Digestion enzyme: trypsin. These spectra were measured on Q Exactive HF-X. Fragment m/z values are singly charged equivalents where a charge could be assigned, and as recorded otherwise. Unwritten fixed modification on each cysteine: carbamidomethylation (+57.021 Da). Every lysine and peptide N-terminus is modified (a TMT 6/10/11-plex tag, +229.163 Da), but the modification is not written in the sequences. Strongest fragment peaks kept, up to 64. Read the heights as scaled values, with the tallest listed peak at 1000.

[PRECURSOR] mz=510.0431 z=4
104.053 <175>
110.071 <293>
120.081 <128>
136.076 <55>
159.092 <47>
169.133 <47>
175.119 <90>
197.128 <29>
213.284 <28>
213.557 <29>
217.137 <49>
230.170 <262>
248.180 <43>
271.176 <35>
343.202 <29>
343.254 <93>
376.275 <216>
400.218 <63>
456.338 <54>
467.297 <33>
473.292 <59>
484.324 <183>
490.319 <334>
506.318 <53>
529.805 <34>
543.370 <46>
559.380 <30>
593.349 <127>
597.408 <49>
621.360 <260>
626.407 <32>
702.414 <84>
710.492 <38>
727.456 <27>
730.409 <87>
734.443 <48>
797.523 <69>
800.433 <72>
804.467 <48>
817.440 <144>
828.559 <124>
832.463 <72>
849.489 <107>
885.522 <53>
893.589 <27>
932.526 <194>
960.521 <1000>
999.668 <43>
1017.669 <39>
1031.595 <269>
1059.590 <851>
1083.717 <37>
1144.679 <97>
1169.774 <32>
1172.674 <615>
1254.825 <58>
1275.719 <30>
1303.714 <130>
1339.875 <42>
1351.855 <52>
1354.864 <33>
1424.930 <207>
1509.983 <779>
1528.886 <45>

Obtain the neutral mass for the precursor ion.
Computed: 2036.143 Da. Method: (m/z − 1.00728) × 4.

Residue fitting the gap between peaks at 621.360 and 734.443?
The match is leucine or isoleucine (L/I): gap 113.083, residue mass 113.084.

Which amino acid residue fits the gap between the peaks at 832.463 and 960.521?
Observed 128.058, residue mass 128.059, matched to glutamine (Q).

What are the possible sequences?
RGQNFQVLMIMNK
Probability: 0.99
Other candidates: nothing close

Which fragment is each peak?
{"104.053": "immonium M", "120.081": "immonium F", "230.170": "cleaved tag", "343.202": "b4²⁺", "376.275": "y1", "473.292": "y2-NH3", "490.319": "y2", "621.360": "y3", "734.443": "y4", "804.467": "a5", "832.463": "b5", "932.526": "a6", "960.521": "b6", "1031.595": "a7", "1059.590": "b7", "1144.679": "a8", "1172.674": "b8", "1275.719": "a9", "1303.714": "b9"}

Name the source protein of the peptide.
Protein-glutamine gamma-glutamyltransferase E (TGM3, Q08188), residues 34 to 46.

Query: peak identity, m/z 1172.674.
What appears at m/z 1172.674 is b8, namely the first 8 residues (RGQNFQVL), charge 1+.